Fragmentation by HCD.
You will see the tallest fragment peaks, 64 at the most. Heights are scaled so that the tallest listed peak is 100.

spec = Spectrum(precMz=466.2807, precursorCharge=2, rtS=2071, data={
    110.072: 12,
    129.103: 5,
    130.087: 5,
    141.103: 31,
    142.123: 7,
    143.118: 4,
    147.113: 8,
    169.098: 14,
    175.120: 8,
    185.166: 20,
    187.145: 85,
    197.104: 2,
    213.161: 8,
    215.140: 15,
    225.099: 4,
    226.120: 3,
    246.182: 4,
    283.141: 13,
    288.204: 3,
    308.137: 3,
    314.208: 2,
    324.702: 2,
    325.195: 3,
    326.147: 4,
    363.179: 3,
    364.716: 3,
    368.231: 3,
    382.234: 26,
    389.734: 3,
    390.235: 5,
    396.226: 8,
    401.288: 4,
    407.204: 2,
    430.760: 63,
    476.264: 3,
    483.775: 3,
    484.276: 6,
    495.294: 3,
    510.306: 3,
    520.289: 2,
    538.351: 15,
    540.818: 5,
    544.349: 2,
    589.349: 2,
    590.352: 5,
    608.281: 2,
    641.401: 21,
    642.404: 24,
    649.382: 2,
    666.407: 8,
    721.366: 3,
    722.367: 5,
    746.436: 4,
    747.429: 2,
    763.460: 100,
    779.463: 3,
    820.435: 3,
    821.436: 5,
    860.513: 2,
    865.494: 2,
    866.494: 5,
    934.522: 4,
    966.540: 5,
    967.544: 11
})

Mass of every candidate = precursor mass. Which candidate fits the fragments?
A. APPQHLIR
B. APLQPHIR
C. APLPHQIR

A. b and y ions matched in the spectrum: 10 for A, 7 for B and 7 for C.

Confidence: 0.99
What each peak is:
| m/z | ion |
|---|---|
| 763.460 | y6 |
| 430.760 | y7++ |
| 141.103 | a2 |
| 382.234 | y6++ |
| 538.351 | y4 |
| 169.098 | b2 |
| 110.072 | imm. H |
| 666.407 | y5 |
| 175.120 | y1 |
| 401.288 | y3 |
| 746.436 | y6-NH3 |
| 325.195 | y5-NH3++ |
| 226.120 | int(PQ) |
| 288.204 | y2 |
| 476.264 | int(PQHL) |
| 363.179 | int(PQH) |
| 589.349 | int(PQHLI) |
| 860.513 | y7 |
| 649.382 | y5-NH3 |